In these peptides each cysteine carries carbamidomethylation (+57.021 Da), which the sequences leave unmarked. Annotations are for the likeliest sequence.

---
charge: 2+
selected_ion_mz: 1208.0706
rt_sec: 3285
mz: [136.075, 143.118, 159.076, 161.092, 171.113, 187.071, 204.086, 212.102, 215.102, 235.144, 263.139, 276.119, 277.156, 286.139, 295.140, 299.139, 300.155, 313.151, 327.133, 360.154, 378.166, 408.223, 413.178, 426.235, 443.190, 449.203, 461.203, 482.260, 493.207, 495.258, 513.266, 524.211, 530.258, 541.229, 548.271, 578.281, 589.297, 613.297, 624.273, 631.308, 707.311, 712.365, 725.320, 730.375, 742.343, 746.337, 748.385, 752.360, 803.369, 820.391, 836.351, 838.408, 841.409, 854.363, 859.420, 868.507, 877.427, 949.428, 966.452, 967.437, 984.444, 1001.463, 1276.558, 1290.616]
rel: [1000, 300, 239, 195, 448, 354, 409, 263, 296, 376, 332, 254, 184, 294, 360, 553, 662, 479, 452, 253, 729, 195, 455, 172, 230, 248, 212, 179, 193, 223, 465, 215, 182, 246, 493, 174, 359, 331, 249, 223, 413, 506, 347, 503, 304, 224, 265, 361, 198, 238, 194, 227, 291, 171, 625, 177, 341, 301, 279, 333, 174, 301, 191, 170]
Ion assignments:
imm(Y): 136.075
internal-EFT: 378.166
b3: 300.155
b8-H2O: 859.420
b7-H2O: 730.375
b5: 548.271
internal-PNT: 313.151
internal-PNSN: 413.178
b2: 171.113
internal-PNTLYY: 752.360
internal-PNT-H2O: 295.140
internal-PNTLY: 589.297
b8: 877.427
a2: 143.118
internal-VDA: 286.139
b7: 748.385
y3: 276.119
internal-EFT-H2O: 360.154
internal-PNSNPN: 624.273
internal-YVDA: 449.203
internal-YYVD: 541.229
b6-H2O: 631.308
y2: 161.092
b5-H2O: 530.258
internal-PNTL: 426.235
Proposed peptides:
#1 GIEFTTVEPNSNPNTLYYVDAA (high)
Cleavages seen: 7 of 21
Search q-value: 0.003
Observed mass: 2414.127 Da
Peptide ends: one end was not made by the enzyme
Stretches of unproven order: G1-I2, F4-T5, T6-V7, P9-V19

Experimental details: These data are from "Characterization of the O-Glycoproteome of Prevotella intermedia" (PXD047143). Sample organism: Prevotella intermedia ATCC 25611 = DSM 20706. Recorded for this sample: strain: ATCC 25611. The peptides result from digestion with trypsin. Instrument: Orbitrap Fusion Lumos.